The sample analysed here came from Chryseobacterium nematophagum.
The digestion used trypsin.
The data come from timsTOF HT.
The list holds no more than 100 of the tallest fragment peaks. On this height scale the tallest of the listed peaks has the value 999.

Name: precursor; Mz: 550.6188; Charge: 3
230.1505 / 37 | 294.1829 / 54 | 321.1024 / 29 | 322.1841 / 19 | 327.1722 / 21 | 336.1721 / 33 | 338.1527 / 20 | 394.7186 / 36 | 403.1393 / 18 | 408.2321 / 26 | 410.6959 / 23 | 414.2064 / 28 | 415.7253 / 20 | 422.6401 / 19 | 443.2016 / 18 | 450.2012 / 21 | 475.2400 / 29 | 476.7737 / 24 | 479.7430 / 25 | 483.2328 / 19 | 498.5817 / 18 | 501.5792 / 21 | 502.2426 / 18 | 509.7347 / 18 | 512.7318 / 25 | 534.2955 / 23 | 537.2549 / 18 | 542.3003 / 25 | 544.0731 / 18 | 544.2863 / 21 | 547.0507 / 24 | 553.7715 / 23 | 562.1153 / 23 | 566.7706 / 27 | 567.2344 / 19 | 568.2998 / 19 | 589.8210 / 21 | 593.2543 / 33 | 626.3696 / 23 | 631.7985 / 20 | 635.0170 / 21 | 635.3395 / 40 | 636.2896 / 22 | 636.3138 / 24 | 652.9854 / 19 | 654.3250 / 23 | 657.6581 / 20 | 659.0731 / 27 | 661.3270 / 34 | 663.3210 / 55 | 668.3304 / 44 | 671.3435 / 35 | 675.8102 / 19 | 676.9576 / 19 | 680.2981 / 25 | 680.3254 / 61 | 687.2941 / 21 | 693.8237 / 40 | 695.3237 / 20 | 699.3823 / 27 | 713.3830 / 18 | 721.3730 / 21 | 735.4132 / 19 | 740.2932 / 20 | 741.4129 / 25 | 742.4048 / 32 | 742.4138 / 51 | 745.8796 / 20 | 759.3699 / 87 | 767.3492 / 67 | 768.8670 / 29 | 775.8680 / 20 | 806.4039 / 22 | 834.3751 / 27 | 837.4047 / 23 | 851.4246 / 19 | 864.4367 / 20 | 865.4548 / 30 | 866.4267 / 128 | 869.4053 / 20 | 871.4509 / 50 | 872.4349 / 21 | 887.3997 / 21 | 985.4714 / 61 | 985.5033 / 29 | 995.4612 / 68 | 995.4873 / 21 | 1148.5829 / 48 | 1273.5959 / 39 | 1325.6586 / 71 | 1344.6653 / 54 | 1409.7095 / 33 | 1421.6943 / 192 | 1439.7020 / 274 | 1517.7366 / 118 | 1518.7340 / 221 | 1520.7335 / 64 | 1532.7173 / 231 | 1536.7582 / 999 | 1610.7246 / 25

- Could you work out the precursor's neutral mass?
  Neutral mass: 1648.835 Da; formula: (m/z − 1.00728) × 3.

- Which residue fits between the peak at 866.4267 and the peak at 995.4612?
  Peak-to-peak difference 129.0345; matches glutamate (E), residue mass 129.0426.

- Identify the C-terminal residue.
  Lysine, K.

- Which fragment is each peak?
  294.1829 y2 +FK | 680.3254 y5 +EEQ | 767.3492 y6 +S | 866.4267 y7 +V | 995.4612 y8 +E | 1325.6586 y11 +TTK | 663.3210 y11²⁺ | 1439.7020 y12 +N | 1536.7582 y13 +P | 768.8670 y13²⁺ | 553.7715 y9-NH3²⁺ | 654.3250 y11-H2O²⁺ | 1421.6943 y12-H2O | 1518.7340 y13-H2O | 408.2321 b4-H2O | 230.1505 int TK

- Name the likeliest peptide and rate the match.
  * IPNTTKEVSEEQFK (prob. 0.99)

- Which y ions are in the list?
  y2, y5, y6, y7, y8, y11, y12 and y13.

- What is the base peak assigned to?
  The peak at m/z 1536.7582 is y13: the last 13 residues (PNTTKEVSEEQFK), charge 1+.

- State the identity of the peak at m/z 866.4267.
  At m/z 866.4267 the ion is y7, which denotes the last 7 residues (VSEEQFK), charge 1+.

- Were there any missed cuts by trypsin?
  The enzyme failed to cut after K6, giving a count of 1.